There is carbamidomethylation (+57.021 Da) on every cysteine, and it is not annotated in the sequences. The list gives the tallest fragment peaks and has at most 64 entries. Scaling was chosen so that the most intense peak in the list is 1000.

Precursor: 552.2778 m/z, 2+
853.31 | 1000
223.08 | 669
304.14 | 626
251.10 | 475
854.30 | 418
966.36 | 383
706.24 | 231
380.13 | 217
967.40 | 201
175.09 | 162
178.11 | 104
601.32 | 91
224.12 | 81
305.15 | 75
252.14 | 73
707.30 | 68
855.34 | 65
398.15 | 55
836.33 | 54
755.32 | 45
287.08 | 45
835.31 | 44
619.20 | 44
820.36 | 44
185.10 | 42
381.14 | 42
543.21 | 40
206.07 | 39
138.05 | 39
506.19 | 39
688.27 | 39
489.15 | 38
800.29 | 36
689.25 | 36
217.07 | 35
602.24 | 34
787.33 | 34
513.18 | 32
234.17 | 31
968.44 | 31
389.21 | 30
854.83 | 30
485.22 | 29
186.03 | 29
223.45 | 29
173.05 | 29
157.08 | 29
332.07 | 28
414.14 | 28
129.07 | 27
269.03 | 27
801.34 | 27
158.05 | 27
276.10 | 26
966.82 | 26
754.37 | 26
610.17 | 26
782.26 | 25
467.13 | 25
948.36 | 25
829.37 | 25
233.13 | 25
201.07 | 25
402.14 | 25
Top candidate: HLFSISDER
Reliability: firm, 99%
Molecular formula: C48H74N14O16
Calculated mass: 1102.5407 Da
Measured neutral mass: 1102.541 Da
What each peak is: 157.08 [y1-H2O], 175.09 [y1], 223.08 [a2], 233.13 [b2-H2O], 251.10 [b2], 287.08 [y2-NH3], 304.14 [y2], 380.13 [b3-H2O], 398.15 [b3], 402.14 [y3-NH3], 467.13 [b4-H2O], 485.22 [b4], 489.15 [y4-NH3], 506.19 [y4], 601.32 [y5-H2O], 619.20 [y5], 688.27 [y6-H2O], 706.24 [y6], 707.30 [y6 13C], 782.26 [b7-H2O], 800.29 [b7], 835.31 [y7-H2O], 836.33 [y7-NH3], 853.31 [y7], 854.30 [y7 13C], 948.36 [y8-H2O], 966.36 [y8]

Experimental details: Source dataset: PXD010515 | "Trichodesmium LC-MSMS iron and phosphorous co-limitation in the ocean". Sample from Trichodesmium erythraeum IMS101. Conditions of this sample: strain: IMS101. Enzyme used for proteolysis: trypsin. Acquisition was done on Orbitrap Fusion. Low-resolution MS/MS; allow 0.5 m/z on fragment masses.